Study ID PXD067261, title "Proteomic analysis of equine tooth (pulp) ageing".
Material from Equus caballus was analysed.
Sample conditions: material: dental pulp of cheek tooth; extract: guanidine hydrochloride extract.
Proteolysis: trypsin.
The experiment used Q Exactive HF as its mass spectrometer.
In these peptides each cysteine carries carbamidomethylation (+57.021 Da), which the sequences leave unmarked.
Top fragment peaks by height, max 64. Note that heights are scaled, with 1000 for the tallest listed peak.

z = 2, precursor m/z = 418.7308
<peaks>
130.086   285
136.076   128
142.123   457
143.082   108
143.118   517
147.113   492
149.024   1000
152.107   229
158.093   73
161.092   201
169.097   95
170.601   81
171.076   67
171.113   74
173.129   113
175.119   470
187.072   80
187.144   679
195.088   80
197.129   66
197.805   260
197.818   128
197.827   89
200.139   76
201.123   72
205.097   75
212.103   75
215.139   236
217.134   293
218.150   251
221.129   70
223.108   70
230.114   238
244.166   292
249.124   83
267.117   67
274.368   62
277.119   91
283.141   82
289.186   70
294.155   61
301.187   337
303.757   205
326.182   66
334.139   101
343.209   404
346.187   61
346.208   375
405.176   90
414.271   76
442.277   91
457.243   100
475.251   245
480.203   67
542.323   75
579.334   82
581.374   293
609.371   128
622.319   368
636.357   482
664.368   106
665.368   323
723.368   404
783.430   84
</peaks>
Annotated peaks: 147.113 -> y1 +K, 218.150 -> y2 +A, 289.186 -> y3 +A, 346.208 -> y4 +G, 475.251 -> y5 +E, 622.319 -> y6 +F, 723.368 -> y7 +T, 215.139 -> b2 +LT, 130.086 -> y1-NH3, 200.139 -> y2-H2O, 201.123 -> y2-NH3, 457.243 -> y5-H2O, 197.129 -> b2-H2O, 187.144 -> a2, 334.139 -> FEG internal, 405.176 -> FEGA internal
Proposed sequence: LTFEGAAK, probability 99%
Modified residues: none; Molecular formula: C38H61N9O12; Calculated monoisotopic mass: 835.4440 Da; Bonds covered: 7 of 7; Species: Equus caballus; Neutral mass: 835.447 Da